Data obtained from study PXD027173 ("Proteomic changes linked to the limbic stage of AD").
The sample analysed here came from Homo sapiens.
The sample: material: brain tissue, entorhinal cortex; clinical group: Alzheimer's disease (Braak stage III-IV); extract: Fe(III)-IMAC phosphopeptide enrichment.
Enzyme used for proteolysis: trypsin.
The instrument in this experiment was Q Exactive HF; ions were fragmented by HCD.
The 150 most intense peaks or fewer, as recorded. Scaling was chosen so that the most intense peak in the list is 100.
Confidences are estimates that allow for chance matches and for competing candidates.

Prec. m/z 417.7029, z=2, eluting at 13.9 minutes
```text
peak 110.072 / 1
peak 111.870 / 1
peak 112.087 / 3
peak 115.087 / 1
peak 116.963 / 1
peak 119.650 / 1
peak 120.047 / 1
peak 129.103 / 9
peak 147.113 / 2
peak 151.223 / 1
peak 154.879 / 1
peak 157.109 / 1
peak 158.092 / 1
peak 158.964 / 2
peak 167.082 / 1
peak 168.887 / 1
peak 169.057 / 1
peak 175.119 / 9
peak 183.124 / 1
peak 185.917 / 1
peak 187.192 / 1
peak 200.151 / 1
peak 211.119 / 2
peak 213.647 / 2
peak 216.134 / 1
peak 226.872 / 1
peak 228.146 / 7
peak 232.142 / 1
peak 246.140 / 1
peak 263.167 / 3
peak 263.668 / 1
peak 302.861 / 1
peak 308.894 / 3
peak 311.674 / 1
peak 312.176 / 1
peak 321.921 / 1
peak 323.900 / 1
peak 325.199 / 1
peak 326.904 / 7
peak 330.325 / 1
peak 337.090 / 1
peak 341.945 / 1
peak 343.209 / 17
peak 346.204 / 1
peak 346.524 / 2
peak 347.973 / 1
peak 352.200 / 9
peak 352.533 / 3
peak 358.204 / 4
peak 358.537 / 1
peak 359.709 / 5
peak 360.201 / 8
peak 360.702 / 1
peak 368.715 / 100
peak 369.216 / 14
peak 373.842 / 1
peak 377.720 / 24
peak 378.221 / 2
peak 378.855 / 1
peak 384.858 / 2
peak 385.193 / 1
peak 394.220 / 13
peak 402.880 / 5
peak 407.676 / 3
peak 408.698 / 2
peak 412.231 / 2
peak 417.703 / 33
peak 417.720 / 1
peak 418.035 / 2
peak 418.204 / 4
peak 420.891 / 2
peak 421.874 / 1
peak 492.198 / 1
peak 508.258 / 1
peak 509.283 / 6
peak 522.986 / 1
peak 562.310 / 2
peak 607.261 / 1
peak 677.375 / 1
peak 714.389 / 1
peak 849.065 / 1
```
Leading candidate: ARPS(ph)PAR, fairly high
Error: +0.4 ppm | Share of listed intensity explained: 62% | Bond coverage: 4 of 6 | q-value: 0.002 | Organism: Homo sapiens
Fragment annotation: 175.12 [y_1] | 343.21 [y_3] | 607.26 [y_5] | 228.15 [b_2] | 325.20 [b_3] | 492.20 [b_4] | 157.11 [y_1-H2O] | 158.09 [y_1-NH3] | 412.23 [y_4-H3PO4] | 509.28 [y_5-H3PO4] | 211.12 [b_2-NH3] | 394.22 [b_4-H3PO4] | 246.14 [b_5-H3PO4(2+)] | 562.31 [b_6-H3PO4] | 200.15 [a_2] | 368.72 [parent-H3PO4(2+)] | 408.70 [parent-H2O(2+)] | 417.70 [parent(2+)] | 112.09 [immonium R-NH3] | 369.22 [parent-H3PO4(2+) isotope] | 418.20 [parent(2+) isotope]